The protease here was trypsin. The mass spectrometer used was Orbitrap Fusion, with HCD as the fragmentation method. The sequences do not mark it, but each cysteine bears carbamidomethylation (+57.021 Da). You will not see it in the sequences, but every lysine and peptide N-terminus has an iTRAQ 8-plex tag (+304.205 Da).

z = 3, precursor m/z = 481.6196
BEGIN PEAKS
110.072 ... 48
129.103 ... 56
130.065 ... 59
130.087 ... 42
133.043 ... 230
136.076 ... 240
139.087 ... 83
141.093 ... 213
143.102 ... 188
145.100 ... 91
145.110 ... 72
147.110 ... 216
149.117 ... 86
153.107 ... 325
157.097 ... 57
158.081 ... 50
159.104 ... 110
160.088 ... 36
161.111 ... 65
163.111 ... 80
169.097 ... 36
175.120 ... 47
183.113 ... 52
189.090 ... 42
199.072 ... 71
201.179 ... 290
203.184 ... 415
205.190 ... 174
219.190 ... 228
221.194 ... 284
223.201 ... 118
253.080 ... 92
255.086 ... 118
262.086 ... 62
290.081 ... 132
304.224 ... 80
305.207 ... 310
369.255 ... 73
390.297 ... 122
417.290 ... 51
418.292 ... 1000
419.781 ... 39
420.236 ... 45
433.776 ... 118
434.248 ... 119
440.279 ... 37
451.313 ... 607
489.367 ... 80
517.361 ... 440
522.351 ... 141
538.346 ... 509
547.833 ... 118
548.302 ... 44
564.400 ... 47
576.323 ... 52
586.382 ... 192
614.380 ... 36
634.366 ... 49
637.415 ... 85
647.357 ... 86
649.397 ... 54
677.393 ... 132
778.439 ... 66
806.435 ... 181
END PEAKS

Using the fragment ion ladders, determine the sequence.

Since the precursor at m/z 481.6196 has charge 3+, its neutral mass is 1441.837 Da.

y series, read from the C-terminus, beginning at water plus a proton (19.018):
y1 451.313: +432.295 = K(+304.21)
y2 538.346: +87.033 = S
y3 637.415: +99.069 = V
Spacing between the final y ion and MH+: 805.43 = unidentified residues

b ions in order from the N-terminus, measured from a proton (1.007):
b1 418.292: +417.285 = L/I with the terminal +304.21
b2 517.361: +99.069 = V
b3 677.393: +160.032 = C(+57.02)
b4 806.435: +129.042 = E
How far from the last b ion to MH+ minus water? 618.40 = a gap consistent with K(+304.21) + W

The matching sequence is LVCEVSK, which has a calculated mass of 1441.842 Da. These steps cannot tell L from I.

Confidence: near certain, 99%
Labelled peaks:
y1 451.313
y2 538.346
y3 637.415
b1 418.292
b2 517.361
b3 677.393
b4 806.435
a1 390.297
a2 489.367
a3 649.397
a4 778.439
C(cam) immonium 133.043